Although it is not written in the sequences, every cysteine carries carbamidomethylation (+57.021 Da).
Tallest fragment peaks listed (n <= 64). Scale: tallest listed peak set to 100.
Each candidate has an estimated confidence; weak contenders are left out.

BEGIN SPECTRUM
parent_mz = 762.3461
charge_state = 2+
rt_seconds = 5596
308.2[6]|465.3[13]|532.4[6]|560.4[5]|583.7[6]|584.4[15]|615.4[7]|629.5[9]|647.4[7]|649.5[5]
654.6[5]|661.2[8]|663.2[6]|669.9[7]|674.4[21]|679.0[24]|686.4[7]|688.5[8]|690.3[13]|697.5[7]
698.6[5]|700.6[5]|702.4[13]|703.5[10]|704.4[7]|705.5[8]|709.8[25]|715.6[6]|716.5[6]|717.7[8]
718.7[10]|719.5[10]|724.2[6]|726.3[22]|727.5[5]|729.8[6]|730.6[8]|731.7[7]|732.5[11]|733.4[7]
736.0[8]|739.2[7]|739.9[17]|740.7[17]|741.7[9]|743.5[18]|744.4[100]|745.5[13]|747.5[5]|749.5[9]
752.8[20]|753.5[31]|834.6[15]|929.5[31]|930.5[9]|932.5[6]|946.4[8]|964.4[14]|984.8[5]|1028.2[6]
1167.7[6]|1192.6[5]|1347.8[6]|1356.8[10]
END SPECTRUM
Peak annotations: 964.4 -> y10; 1192.6 -> y12 +EV; 560.4 -> b5; 674.4 -> b6 +N; 932.5 -> b8 +EE; 946.4 -> y10-H2O; 532.4 -> a5; 753.5 -> prec-H2O++
Possible sequences:
#1 AFLEVNEEGSEAAAS - 75%
#2 something unlisted - 25%

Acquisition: Species sampled: Homo sapiens. Recorded for this sample: material: carotid atherosclerotic plaque tissue; clinical group: carotid atherosclerosis; method: SDS-PAGE in-gel tryptic digest, label-free LC-MS/MS; fraction: gel band 9. Proteolytic enzyme: trypsin. Tandem mass spectra were obtained by CID. Fragment masses are of low resolution, good to about 0.5 m/z.